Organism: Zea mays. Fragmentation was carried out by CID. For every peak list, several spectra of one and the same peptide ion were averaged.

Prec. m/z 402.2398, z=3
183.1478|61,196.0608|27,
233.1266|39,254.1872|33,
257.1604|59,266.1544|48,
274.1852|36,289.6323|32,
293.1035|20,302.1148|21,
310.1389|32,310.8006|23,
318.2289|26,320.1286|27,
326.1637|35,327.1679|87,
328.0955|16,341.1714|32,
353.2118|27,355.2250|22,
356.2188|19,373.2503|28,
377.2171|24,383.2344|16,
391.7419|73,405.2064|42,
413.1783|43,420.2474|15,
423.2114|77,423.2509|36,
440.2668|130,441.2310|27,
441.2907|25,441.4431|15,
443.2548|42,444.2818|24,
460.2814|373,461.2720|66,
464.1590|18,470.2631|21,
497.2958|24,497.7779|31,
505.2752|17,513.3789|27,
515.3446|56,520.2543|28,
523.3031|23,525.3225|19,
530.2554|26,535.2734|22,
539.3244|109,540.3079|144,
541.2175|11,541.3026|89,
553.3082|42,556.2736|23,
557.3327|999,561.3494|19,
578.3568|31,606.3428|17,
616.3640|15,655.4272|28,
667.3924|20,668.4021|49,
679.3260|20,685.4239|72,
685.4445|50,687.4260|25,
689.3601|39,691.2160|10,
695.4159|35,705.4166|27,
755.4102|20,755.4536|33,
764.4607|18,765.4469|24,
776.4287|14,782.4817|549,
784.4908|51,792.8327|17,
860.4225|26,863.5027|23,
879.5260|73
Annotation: y(2) at 274.1852, y(3) at 373.2503, y(4) at 460.2814, y(5) at 557.3327, y(6) at 685.4239, y(7) at 782.4817, y(7)^2 at 391.7419, y(8) at 879.5260, y(8)^2 at 440.2668, y(9)^2 at 497.7779, b(3) at 326.1637, b(4) at 423.2114, y(2)-NH3 at 257.1604, y(3)-NH3 at 356.2188, y(4)-NH3 at 443.2548, y(5)-H2O at 539.3244, y(5)-NH3 at 540.3079, y(6)-NH3 at 668.4021, y(7)-H2O at 764.4607, y(7)-NH3 at 765.4469, y(7)-NH3^2 at 383.2344, b(4)-H2O at 405.2064, a(2) at 183.1478, internal-DPP at 310.1389, internal-PPKP at 420.2474, internal-PPKPSV at 606.3428, y(5)-NH3+i at 541.3026
Peptide call: PIDPPKPSVVR
Probability correct: 99%
Modified residues: none
Theoretical neutral mass: 1203.6976 Da
Matched intensity: 67%